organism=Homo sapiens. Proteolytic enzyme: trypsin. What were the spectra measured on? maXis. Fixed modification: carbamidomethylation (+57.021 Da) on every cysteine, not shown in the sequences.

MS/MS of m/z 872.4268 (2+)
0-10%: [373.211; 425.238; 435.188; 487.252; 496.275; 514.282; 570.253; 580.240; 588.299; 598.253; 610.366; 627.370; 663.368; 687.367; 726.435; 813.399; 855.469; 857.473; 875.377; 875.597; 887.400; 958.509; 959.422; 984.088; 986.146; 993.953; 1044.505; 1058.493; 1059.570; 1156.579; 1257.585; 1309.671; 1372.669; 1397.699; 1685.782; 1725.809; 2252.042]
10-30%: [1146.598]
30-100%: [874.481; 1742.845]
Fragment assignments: y3+ 373.211, y4+ 487.252, y5+ 588.299, y6+ 687.367, y8+ 857.473, y9+ 958.509, y10+ 1059.570, y11+ 1146.598, y12+ 1309.671, b4+ 435.188, b5+ 598.253, b5-H2O+ 580.240, a5+ 570.253
Rank 1: SPYSYSTTAVVTNPKE (confidence 99%)
Calculated monoisotopic mass: 1742.8363 Da | Mass error: +1.6 ppm | Backbone bonds with an ion: 9 of 15 | Peptide ends: one end was not made by the enzyme | Order not fixed by the main ion series: S1-S4, A9-V10, P14-E16